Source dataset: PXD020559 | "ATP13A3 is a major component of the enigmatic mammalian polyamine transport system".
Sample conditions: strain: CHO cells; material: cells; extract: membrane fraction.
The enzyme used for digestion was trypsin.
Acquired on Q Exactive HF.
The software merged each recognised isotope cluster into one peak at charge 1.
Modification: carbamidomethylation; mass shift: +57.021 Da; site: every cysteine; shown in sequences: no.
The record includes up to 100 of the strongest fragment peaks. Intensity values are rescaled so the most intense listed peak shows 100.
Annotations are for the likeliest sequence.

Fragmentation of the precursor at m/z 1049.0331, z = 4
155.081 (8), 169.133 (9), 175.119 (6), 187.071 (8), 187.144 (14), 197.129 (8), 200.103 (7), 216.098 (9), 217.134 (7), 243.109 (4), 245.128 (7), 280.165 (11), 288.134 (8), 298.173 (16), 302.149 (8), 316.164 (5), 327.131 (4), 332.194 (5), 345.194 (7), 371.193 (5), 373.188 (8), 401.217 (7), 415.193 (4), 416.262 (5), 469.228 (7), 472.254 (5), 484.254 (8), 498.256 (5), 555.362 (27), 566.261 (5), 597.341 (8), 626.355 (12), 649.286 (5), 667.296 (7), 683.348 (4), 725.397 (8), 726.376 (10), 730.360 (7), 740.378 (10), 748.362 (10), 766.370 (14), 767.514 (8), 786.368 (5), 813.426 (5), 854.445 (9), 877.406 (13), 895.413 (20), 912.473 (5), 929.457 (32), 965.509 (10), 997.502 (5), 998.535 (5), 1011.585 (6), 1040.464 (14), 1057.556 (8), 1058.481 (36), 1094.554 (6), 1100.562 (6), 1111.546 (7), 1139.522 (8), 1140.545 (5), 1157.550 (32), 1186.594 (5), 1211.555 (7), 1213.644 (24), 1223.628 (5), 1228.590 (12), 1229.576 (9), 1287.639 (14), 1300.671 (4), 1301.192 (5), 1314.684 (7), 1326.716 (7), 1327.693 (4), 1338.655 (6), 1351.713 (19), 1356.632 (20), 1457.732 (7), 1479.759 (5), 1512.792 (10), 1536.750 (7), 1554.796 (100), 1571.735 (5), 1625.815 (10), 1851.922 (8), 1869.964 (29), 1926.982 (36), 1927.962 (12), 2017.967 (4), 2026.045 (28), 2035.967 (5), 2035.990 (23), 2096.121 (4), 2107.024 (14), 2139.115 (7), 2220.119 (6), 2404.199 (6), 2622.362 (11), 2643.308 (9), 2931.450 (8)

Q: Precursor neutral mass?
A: 4192.103 Da, the result of (m/z minus 1.00728) times 4.

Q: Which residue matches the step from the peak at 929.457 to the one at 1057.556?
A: Delta = 128.099; match: lysine (K) (residue mass 128.095).

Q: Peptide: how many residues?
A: Peptide length = 38 residues.

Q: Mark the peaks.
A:
  155.081 int(GP)
  169.133 int(PV-CO)
  187.071 y(2)-NH3
  197.129 int(PV)
  200.103 int(AQ)
  216.098 int(NT)
  217.134 int(PF-CO)
  243.109 int(QN)
  245.128 int(PF)
  280.165 int(TPV-H2O)
  288.134 int(TW)
  298.173 int(TPV)
  302.149 int(GPF)
  316.164 int(PFA)
  332.194 y(3)
  373.188 int(GPFA)
  401.217 int(TWL)
  415.193 int(AQNT)
  469.228 int(PLEE)
  484.254 int(PVTW)
  498.256 int(PGITE)
  566.261 b(5)
  597.341 int(PVTWL)
  626.355 int(PGITEK)
  649.286 b(6)-H2O
  667.296 b(6)
  726.376 int(PLEEEK)
  748.362 b(7)-H2O
  766.370 b(7)
  786.368 b(14)++
  813.426 y(15)++
  877.406 b(8)-H2O
  895.413 b(8)
  929.457 y(8)
  1040.464 b(9)-H2O
  1057.556 y(9)
  1058.481 b(9)
  1139.522 b(10)-H2O
  1140.545 b(10)-H2O M+1
  1157.550 b(10)
  1186.594 y(10)
  1213.644 y(22)++
  1228.590 b(11)
  1229.576 b(11) M+1
  1287.639 y(11)
  1338.655 b(12)-H2O
  1356.632 b(12)
  1457.732 y(13)
  1554.796 y(14)
  1571.735 b(14)
  1625.815 y(15)
  1869.964 y(17)
  1926.982 y(18)
  1927.962 y(18) M+1
  2026.045 y(19)
  2139.115 y(20)
  2404.199 b(22)-NH3
  2622.362 y(24)

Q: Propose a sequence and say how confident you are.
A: EALDHTVEYVAQNTPVTWLVGPFAPGITEKPLEEEKQG (prob. 99%)

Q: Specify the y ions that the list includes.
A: y3, y8, y9, y10, y11, y13, y14, y15, y17, y18, y19, y20, y22 and y24.

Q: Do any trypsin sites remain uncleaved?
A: 1 skipped, after K36.